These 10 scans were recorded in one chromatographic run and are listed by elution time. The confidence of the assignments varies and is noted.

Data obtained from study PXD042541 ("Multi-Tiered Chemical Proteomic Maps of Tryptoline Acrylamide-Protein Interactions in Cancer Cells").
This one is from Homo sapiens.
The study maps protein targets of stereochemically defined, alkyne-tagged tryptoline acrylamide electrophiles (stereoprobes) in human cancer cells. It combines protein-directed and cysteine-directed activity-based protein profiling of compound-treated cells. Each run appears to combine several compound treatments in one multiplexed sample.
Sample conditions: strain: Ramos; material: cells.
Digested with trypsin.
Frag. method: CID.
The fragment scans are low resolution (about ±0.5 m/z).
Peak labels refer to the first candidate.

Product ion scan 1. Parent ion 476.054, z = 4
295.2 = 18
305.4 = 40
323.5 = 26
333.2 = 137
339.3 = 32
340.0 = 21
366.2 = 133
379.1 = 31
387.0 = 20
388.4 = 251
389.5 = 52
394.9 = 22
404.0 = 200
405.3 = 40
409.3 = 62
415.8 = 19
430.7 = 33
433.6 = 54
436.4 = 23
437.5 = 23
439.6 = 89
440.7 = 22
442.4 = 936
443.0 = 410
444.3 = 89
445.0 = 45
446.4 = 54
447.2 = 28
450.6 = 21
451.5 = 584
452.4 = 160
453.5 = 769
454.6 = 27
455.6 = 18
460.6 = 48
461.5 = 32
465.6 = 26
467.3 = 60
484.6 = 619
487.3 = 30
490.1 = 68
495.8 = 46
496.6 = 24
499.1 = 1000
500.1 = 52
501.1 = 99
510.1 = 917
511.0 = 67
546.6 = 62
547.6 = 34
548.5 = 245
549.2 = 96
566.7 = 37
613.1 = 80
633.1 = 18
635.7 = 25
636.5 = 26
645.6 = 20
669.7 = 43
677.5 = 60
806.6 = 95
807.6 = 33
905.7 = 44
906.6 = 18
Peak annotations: y4(3+) (366.2); b4(2+) (404.0); y2(2+) (442.4); b5-18(2+) (444.3); y1 (451.5); y1 13C (452.4); b5(2+) (453.5); b7(3+) (484.6); y3(2+) (499.1); b6-18(2+) (501.1); b6(2+) (510.1); b2 or y4(2+) (548.5); y5(2+) (613.1); b4 (806.6); b4 13C (807.6); b5 (905.7); b5 13C (906.6)
Suggested sequence: K[+304.2071]DEEVLK[+304.2071]K[+304.2071]
Posterior probability: 55%
Close rivals: [+304.2071]-KDEEVLK[+304.2071]K[+304.2071] [35%]
The doubt is over which residue is modified.

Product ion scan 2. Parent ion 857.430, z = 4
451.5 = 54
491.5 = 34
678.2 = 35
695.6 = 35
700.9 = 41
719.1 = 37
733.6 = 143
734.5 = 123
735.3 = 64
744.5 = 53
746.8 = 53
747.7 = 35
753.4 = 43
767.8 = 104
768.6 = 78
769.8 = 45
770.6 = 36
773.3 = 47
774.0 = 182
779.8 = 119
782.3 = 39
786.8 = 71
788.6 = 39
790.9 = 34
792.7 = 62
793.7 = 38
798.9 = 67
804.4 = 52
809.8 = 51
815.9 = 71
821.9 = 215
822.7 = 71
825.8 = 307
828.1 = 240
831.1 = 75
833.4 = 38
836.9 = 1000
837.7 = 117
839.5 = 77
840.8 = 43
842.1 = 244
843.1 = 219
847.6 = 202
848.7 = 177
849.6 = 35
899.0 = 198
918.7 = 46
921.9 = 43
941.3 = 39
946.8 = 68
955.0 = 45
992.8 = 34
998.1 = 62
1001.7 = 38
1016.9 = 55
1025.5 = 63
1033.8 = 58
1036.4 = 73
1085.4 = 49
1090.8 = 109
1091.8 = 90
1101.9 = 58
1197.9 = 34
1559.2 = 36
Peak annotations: y6 (733.6); y7 (847.6); y8 (946.8); b18(2+) (1025.5); y9 (1033.8); y10 (1090.8); y10 13C (1091.8)
Suggested sequence: [+304.2071]-TEQGGAHFSVSSLAEGSVTSVGSVNPAENFR with an M+1 precursor
Posterior probability: 90%
Calculated monoisotopic mass: 3424.6820 Da

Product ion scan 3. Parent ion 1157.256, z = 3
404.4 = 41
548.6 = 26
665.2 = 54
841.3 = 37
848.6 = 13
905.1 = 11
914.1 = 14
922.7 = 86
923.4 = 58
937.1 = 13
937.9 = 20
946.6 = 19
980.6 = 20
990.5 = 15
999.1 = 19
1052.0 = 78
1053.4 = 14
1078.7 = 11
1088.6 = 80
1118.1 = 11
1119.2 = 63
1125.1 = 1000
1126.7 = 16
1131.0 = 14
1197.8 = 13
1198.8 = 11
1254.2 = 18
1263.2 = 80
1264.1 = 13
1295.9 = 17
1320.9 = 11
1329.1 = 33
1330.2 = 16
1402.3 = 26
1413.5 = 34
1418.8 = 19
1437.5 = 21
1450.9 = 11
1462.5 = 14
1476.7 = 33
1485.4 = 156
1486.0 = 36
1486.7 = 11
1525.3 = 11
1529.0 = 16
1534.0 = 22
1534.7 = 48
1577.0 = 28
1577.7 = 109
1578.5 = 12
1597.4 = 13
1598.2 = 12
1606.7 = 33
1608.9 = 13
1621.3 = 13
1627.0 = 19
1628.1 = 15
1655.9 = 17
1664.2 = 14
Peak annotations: b1 (404.4); y2 (548.6); y6(2+) (665.2); y10(2+) (841.3); y11(2+) (922.7); y6 (1329.1); y6 13C (1330.2); y20(2+) (1485.4); y21(2+) (1534.0)
Suggested sequence: [+304.2071]-VPS[+79.9663]YDSFDSEDYPAALPNHK[+304.2071]PK[+304.2071]
Posterior probability: 75%
Close rivals: [+304.2071]-VPSYDS[+79.9663]FDSEDYPAALPNHK[+304.2071]PK[+304.2071] [10%]; none of these [15%]
The doubt is over which residue is modified.
Source protein: Protein C-ets-1 (ETS1, P14921)

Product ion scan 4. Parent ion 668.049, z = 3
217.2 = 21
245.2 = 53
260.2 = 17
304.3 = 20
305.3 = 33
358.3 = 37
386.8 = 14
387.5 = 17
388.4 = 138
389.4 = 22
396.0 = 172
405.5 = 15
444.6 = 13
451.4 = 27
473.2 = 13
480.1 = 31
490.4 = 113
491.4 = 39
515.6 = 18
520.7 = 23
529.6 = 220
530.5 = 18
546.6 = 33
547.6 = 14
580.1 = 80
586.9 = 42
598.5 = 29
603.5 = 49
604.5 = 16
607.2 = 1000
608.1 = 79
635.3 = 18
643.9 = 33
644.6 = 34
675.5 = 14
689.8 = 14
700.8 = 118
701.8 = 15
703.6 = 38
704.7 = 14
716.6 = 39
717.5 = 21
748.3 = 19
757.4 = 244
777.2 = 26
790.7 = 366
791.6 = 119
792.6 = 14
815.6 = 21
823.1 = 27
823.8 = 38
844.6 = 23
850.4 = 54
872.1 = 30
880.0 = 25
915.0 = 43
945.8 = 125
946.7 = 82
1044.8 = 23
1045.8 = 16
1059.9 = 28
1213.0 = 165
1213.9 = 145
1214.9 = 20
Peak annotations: a2 (217.2); b2 (245.2); y2 (304.3); b3 (358.3); b4(2+) (396.0); b6(2+) (480.1); y3 (490.4); y3 13C (491.4); b7(2+) (529.6); b8(2+) (580.1); y4 (603.5); y4 13C (604.5); y10(2+) (607.2); b9(2+) (643.9); b10(2+) (700.8); y5 (716.6); y5 13C (717.5); b11(2+) (757.4); b4 (790.7); b4 13C (791.6); y11(2+) (823.1); y6 (844.6); y7 (945.8); y7 13C (946.7); y8 (1044.8); y8 13C (1045.8); y10 (1213.0); y10 13C (1213.9)
Suggested sequence: DELK[+304.2071]PAVTQLLWER
Posterior probability: 99%
Calculated monoisotopic mass: 2001.1220 Da
Source protein: Condensin complex subunit 1 (NCAPD2, Q15021)

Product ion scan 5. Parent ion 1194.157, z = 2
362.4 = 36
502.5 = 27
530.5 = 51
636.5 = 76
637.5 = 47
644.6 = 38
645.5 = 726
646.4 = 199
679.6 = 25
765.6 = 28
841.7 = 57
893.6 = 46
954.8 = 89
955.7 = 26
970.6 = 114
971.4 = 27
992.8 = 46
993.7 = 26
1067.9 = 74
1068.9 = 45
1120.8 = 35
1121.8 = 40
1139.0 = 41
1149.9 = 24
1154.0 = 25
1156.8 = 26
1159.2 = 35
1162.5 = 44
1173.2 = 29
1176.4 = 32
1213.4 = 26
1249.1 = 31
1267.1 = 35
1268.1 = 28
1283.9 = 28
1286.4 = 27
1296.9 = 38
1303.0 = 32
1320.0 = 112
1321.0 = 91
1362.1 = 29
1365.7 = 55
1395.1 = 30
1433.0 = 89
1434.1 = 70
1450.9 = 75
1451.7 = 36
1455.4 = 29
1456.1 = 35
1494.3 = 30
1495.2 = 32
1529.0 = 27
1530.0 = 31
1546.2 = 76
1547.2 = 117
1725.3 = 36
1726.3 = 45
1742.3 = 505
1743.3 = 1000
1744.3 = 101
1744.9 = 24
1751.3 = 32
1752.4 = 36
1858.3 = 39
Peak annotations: b1 (362.4); a3 (502.5); b3 (530.5); y6 (636.5); b4 (645.5); b4 13C (646.4); y7 (765.6); b6 (841.7); y8 (893.6); b7 (954.8); b7 13C (955.7); y9 (992.8); y9 13C (993.7); b8 (1067.9); b8 13C (1068.9); y10 (1120.8); b10-18 (1249.1); b10 (1267.1); b10 13C (1268.1); y12-17 (1303.0); y12 (1320.0); y12 13C (1321.0); b11 (1395.1); y13 (1433.0); y13 13C (1434.1); y14-17 (1529.0); y14-17 13C (1530.0); y14 (1546.2); y16-17 (1725.3); y16-17 13C (1726.3); y16 (1742.3); b14 (1751.3); b14 13C (1752.4)
Suggested sequence: [+304.2071]-GPADPVLLQAQVQEGFGSLR with an M+1 precursor
Posterior probability: 98%
Calculated monoisotopic mass: 2385.2977 Da
Source protein: SAC3 domain-containing protein 1 (SAC3D1, A6NKF1)

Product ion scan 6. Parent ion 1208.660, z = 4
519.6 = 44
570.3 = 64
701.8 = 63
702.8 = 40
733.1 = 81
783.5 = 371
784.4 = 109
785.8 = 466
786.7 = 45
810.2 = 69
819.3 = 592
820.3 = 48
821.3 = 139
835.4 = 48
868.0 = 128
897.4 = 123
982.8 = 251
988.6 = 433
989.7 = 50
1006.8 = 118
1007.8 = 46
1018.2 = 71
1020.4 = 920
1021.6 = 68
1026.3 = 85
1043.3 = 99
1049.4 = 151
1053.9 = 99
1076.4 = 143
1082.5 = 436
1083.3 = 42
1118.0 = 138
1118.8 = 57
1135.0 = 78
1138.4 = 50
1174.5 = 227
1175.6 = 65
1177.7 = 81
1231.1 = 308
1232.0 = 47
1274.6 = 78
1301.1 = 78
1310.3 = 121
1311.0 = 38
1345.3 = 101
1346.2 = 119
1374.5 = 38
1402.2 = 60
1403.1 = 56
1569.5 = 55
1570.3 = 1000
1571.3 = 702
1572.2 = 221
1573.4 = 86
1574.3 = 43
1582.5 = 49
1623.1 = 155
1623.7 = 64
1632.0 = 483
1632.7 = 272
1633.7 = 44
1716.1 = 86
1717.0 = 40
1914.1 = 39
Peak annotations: b5(2+) (570.3); y12(2+) (785.8); b11(2+) (819.3); b12(2+) (868.0); b14(2+) (982.8); y6-18 or b25(3+) (988.6); y6 (1006.8); y6 13C (1007.8); b4-17 (1021.6); y17(2+) (1043.3); b16(2+) (1053.9); b17(2+) (1118.0); b18(2+) (1174.5); b19(2+) (1231.1); b20(2+) (1274.6); b21(2+) (1310.3); b22(2+) (1346.2); b23(2+) (1374.5); b27(2+) (1582.5); b28-18(2+) (1623.1); b28(2+) (1632.0); b30(2+) (1716.1)
Suggested sequence: [+304.2071]-Q[+0.9840]K[+304.2071]GDTPASATAPTEAAQIISAAGDTLSVPAPAVQPEESLK[+304.2071]
Posterior probability: 70%
Close rivals: [+304.2071]-QK[+304.2071]GDTPASATAPTEAAQ[+0.9840]IISAAGDTLSVPAPAVQPEESLK[+304.2071] [15%]; none of these [15%]
The doubt is over which residue is modified.
Source protein: MICOS complex subunit MIC60 (IMMT, Q16891)

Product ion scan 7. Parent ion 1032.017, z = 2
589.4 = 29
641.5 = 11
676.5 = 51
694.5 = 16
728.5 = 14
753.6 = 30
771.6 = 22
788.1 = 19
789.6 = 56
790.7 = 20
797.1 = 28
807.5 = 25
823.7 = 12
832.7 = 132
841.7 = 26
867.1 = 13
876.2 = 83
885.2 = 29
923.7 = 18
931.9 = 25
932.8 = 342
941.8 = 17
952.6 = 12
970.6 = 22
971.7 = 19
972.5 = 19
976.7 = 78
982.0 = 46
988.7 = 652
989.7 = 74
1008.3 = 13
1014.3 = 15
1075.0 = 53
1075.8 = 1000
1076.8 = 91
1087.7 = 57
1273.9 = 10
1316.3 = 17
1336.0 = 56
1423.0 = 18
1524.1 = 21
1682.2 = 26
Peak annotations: y9-18 (970.6); b5 (976.7); y9 (988.7); y9 13C (989.7); b6 (1075.8); b6 13C (1076.8); y10 (1087.7); b8 (1336.0); b9 (1423.0); b10 (1524.1); b12 (1682.2)
Suggested sequence: [+304.2071]-LDQEWVPYSTSASLY
Posterior probability: 99%
Calculated monoisotopic mass: 2062.0220 Da
Source protein: Branched-chain-amino-acid aminotransferase, cytosolic (BCAT1, P54687)

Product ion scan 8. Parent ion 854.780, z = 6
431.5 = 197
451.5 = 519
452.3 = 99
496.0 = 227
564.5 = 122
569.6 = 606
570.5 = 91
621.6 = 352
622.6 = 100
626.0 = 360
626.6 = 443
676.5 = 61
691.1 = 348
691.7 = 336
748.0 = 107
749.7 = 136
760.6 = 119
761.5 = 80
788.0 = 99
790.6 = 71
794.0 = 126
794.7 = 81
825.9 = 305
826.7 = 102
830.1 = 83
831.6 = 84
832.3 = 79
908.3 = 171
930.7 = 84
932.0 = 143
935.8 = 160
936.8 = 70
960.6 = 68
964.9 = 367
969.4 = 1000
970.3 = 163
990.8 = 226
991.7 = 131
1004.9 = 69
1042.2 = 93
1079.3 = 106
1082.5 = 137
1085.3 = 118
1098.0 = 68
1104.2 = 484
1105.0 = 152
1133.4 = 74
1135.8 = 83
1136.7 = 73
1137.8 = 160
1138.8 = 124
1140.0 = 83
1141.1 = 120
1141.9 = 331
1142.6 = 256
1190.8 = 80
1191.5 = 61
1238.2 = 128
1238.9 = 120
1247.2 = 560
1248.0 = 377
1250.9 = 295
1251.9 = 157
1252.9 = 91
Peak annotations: y1 (451.5); y1 13C (452.3); y2 (564.5); y3 (621.6); y3 13C (622.6); b3 (676.5); y9(2+) (691.1); y4 (749.7); b4 (790.6); y19(3+) (932.0); b6 (990.8); b7 (1137.8); b7 13C (1138.8); b8 (1250.9); b8 13C (1251.9)
Suggested sequence: [+304.2071]-ELENAEFIPMPDSPSPLSAAFSESEK[+304.2071]DTLPYEELQGLK[+304.2071] with an M+2 precursor
Posterior probability: 90%
Calculated monoisotopic mass: 5120.6249 Da
Source protein: Serine/threonine-protein kinase Nek9 (NEK9, Q8TD19)

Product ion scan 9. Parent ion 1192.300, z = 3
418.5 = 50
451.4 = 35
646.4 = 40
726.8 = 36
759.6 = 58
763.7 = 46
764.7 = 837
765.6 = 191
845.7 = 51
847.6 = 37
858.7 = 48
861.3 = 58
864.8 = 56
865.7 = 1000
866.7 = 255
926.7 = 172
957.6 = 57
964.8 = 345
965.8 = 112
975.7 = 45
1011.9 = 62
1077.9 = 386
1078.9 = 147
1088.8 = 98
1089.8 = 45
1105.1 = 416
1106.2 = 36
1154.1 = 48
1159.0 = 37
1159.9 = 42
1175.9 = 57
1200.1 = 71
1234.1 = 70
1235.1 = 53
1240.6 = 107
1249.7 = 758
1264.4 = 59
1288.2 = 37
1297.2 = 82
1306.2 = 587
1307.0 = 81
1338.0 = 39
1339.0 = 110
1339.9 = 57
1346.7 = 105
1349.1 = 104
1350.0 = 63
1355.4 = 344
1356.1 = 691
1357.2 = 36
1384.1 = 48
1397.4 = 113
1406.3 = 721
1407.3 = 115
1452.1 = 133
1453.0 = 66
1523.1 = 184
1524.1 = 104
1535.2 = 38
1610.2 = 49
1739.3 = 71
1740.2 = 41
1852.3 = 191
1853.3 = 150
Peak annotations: b1 (418.5); y1 (451.4); y4 (764.7); y4 13C (765.6); y5-18 (847.6); y5 (865.7); y5 13C (866.7); y6 (964.8); y6 13C (965.8); y7 (1077.9); y7 13C (1078.9); b8 (1089.8); b18-18(2+) (1105.1); b21(2+) (1249.7); b22(2+) (1306.2); y10 (1349.1); y10 13C (1350.0); b23(2+) (1356.1); b24-18(2+) (1397.4); b24(2+) (1406.3); b11 (1453.0); y26(2+) (1523.1); y11 (1535.2)
Suggested sequence: [+304.2071]-ILGQ[+0.9840]EGDASYLASEISTWDGVIVTPSEK[+304.2071]
Posterior probability: 30%
Close rivals: [+304.2071]-ILGQEGDASYLASEISTWDGVIVTPSEK[+304.2071] with an M+1 precursor [10%]; none of these [60%]
The 1 Da shift has two readings: isotope or deamidation.

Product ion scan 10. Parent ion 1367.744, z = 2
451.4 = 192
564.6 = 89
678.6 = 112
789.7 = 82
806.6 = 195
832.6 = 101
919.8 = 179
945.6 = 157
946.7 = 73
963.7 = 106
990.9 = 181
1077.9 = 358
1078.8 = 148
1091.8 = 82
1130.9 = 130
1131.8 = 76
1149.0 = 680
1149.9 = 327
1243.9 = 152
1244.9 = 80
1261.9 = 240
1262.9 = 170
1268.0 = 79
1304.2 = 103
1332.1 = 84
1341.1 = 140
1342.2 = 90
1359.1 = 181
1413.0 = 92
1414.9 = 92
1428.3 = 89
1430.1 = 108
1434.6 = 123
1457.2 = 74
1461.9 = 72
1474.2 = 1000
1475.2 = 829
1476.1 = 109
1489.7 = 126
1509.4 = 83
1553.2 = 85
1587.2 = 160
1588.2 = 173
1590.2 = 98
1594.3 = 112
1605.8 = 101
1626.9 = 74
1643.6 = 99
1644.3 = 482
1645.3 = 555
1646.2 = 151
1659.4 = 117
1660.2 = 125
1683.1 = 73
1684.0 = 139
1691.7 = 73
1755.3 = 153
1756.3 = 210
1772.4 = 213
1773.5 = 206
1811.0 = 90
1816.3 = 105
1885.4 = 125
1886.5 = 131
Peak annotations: y1 (451.4); y2 (564.6); y3 (678.6); y4-17 (789.7); y4 (806.6); b7-18 (832.6); y5 (919.8); b8-18 (945.6); b8-18 13C (946.7); b8 (963.7); y6 (990.9); y7 (1077.9); y7 13C (1078.8); b9 (1091.8); b10-18 or y8-18 (1130.9); y8 (1149.0); y8 13C (1149.9); b11 or y9 (1261.9); y10-18 (1341.1); y10-18 13C (1342.2); y11-17 (1457.2); y11 (1474.2); y11 13C (1475.2); y12 or b14 (1587.2); y13 (1644.3); y13 13C (1645.3); y14-17 (1755.3); y14 (1772.4); y14 13C (1773.5); b17 (1816.3); y15 (1885.4); y15 13C (1886.5)
Suggested sequence: TEETLFEIQGIDPIASAIQNLK[+304.2071]
Posterior probability: 99%
Calculated monoisotopic mass: 2733.4761 Da
Source protein: TRAF family member-associated NF-kappa-B activator (TANK, Q92844)